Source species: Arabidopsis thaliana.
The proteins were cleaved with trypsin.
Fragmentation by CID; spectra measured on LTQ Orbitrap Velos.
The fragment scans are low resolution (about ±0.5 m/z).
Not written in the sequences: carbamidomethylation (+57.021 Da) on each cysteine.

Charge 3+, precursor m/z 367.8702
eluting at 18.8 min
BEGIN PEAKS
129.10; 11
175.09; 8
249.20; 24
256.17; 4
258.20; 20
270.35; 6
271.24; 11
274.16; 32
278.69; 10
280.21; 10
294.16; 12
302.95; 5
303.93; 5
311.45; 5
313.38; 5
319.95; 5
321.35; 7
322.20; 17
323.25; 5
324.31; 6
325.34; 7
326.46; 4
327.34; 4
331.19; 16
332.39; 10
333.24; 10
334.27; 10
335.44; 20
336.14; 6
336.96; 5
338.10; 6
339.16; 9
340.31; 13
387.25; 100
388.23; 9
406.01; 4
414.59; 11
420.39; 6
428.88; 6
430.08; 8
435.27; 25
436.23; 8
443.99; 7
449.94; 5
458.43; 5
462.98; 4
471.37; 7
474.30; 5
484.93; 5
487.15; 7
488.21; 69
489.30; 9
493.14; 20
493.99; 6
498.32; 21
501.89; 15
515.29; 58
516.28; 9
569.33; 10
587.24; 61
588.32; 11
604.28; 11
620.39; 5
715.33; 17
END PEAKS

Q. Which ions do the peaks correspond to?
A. y1 at 175.09, y2 at 274.16, y4 at 488.21, y5 at 587.24, y5^2 at 294.16, y7^2 at 387.25, b5 at 515.29, b8^2 at 414.59, y2-H2O at 256.17, b5-H2O^2 at 249.20, b2 or b5^2 at 258.20, y4 13C at 489.30, b5 13C at 516.28, y5 13C at 588.32

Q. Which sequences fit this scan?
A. KEAGEVVDVR
Est. probability: 0.90
Alternative assignments: KDDEVQIVR, probability 0.05
More than one peptide fits the precursor and some of the fragments.

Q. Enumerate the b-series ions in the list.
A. b5 and b8.

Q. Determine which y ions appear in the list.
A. y1, y2, y4, y5 and y7.